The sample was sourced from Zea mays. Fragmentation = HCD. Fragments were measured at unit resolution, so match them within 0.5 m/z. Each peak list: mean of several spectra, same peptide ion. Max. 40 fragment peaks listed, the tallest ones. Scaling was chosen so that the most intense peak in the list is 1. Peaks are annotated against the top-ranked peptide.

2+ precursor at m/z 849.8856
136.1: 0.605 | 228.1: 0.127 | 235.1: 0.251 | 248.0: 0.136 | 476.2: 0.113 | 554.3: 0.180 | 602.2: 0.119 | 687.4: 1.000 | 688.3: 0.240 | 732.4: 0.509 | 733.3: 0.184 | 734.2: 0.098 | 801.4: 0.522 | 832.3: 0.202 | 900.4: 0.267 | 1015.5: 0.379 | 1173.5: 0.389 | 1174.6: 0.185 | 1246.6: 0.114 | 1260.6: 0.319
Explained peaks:
687.4  y7
688.3  y7 M+1
801.4  y8
900.4  y9
1015.5  y10
1173.5  y12
1174.6  y12 M+1
1260.6  y13
Leading candidate: YDC[+57.0215]SSADVNPIGSVSK (prob. 90%)
Elemental formula: C70H111N19O28S
Explained intensity: 56%
Bond coverage: 6 of 15